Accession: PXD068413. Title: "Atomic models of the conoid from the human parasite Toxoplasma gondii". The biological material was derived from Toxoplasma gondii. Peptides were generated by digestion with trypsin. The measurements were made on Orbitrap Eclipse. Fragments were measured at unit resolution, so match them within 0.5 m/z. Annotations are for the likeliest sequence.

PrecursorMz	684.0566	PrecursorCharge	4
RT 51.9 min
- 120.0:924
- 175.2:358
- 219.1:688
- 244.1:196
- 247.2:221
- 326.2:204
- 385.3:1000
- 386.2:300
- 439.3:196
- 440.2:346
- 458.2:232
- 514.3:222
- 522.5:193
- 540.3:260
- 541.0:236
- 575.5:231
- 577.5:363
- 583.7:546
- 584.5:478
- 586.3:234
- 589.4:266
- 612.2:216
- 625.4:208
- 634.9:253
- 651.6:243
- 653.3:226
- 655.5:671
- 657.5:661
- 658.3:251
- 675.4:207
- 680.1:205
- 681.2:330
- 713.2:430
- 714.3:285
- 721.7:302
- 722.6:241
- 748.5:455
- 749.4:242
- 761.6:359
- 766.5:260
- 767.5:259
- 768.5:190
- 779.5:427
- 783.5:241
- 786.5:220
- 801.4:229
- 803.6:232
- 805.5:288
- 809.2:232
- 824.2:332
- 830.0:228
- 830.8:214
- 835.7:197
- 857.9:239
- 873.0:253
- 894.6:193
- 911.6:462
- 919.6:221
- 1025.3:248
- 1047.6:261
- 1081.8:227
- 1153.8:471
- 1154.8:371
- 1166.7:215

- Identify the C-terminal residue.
  That is arginine (R).

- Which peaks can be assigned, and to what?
  120.0 imm. F | 175.2 y1+ | 219.1 a2+ | 247.2 b2+ | 326.2 y5++ | 385.3 y3+ | 386.2 y3+ M+1 | 514.3 y4+ | 540.3 y9++ | 651.6 y5+ | 657.5 y11++ | 721.7 y18+++ or y12++ | 748.5 y6+ | 749.4 y6+ M+1 | 779.5 y13++ | 786.5 b7+ | 805.5 y7+ | 830.0 y21+++ | 919.6 y8+ | 1025.3 y17++ | 1047.6 b9+ | 1081.8 y18++ | 1166.7 y10+

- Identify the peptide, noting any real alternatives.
  VFSTHLTFNEDEM[+15.9949]SC[+57.0215]NGPHEPIR, probability 0.99

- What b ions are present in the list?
  b2, b7 and b9.

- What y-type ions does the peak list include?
  y1, y3, y4, y5, y6, y7, y8, y9, y10, y11, y13, y17, y18 and y21.

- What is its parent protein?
  Rhoptry neck protein RON5 (RON5, S8ERS3), residues 1499 to 1521.